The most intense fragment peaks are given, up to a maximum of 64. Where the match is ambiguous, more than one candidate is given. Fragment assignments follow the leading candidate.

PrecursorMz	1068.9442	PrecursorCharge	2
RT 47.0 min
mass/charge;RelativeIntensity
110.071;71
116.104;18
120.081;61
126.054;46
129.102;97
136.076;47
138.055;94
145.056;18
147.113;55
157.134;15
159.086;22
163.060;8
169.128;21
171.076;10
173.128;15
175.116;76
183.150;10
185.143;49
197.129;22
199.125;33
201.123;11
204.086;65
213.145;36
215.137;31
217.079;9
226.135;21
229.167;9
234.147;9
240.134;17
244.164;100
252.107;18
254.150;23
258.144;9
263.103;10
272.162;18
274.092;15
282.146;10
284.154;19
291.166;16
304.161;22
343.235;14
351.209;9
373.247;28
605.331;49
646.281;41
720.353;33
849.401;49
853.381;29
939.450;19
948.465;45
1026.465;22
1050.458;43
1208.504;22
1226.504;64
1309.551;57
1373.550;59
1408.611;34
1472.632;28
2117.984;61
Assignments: y1-H2O (129.102), y12 (1226.504), y13 (1373.550), y13-CH4SO (1309.551), y1 (147.113), y9 (849.401), y7 (605.331), imm. Y (136.076), y10 (948.465), b6-H2O (646.281), y14-CH4SO (1408.611), y8 (720.353), a2 (215.137), y14 (1472.632), y12-H2O (1208.504), a3 (272.162), int LGS-H2O (240.134), y3 (291.166), b3-H2O (282.146), int LGS (258.144), y2 (234.147)
Putative IDs:
1) ELGSNYVM[Oxidation]C[Methylthio]EVEN[Deamidated]GGSLGSK as its M+1 isotope	favoured, 70%
2) ELGSN[Deamidated]YVM[Oxidation]C[Methylthio]EVEN[Deamidated]GGSLGSK	outside chance, 15%
The 1 Da shift has two readings: isotope or deamidation.
Measured neutral mass: 2135.874 Da (M+1 peak)

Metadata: Origin (species): Acipenser baerii. Proteomic characterisation of seminal plasma from mature male Siberian sturgeon after hormone-induced spermiation, combining gel-free LC-MS/MS with 2DE and blue native/SDS-PAGE. There are no experimental groups; six males were sampled and each sample was acquired over several MS1 scan ranges. Conditions of this sample: material: seminal plasma; treatment: LH-RH injection. Protein digestion was performed with trypsin. These spectra were measured on Orbitrap Exploris 480.